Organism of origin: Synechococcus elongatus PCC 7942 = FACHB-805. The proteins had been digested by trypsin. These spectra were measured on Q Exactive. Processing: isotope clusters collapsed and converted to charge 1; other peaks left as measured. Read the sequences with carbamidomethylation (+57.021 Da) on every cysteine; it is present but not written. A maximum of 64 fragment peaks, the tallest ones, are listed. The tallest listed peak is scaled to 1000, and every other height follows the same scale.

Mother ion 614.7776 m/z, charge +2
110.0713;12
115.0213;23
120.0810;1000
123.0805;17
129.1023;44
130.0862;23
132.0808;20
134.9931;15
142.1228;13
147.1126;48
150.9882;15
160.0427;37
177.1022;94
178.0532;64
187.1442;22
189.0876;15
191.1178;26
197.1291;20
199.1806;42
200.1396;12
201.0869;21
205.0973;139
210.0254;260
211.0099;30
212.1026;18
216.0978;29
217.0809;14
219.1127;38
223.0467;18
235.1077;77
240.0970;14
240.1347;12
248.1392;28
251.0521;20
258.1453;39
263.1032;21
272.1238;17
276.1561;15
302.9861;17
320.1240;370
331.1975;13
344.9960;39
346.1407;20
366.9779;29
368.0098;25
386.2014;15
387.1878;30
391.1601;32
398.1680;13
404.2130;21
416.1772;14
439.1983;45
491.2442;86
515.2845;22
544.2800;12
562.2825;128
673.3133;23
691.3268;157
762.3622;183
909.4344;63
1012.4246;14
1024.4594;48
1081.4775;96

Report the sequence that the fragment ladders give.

For the precursor at m/z 614.7776 in charge state 2+, the neutral mass is 1227.541 Da.

Reading from the C-terminal end, the y series starts at water plus a proton (19.018):
y1 147.1126: +128.0948 = K
y2 276.1561: +129.0435 = E
y3 404.2130: +128.0569 = Q
y4 491.2442: +87.0312 = S
y5 562.2825: +71.0383 = A
y6 691.3268: +129.0443 = E
y7 762.3622: +71.0354 = A
y8 909.4344: +147.0722 = F
y9 1024.4594: +115.0250 = D
y10 1081.4775: +57.0181 = G
Remainder from the last y ion to MH+: 147.07 = F

Beginning at a proton (1.007), read the b ions from the N-terminus:
b2 205.0973: +204.0900 = maybe F + G; order not shown
b3 320.1240: +115.0267 = D

This spectrum was matched to FGDFAEASQEK, which has a computed mass of 1227.541 Da.

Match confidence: 99%
Marked peaks: 120.08 -> immonium F, 129.10 -> y1-H2O, 130.09 -> y1-NH3, 147.11 -> y1, 177.10 -> a2, 191.12 -> int(FA-CO), 201.09 -> int(AE), 205.10 -> b2, 216.10 -> int(SQ), 219.11 -> int(FA), 235.11 -> int(DF-CO), 258.15 -> y2-H2O, 263.10 -> int(DF), 272.12 -> int(AEA), 276.16 -> y2, 320.12 -> b3, 386.20 -> y3-H2O, 387.19 -> y3-NH3, 391.16 -> int(GDFA), 404.21 -> y3, 416.18 -> int(EASQ), 491.24 -> y4, 562.28 -> y5, 673.31 -> y6-H2O, 691.33 -> y6, 762.36 -> y7, 909.43 -> y8, 1024.46 -> y9, 1081.48 -> y10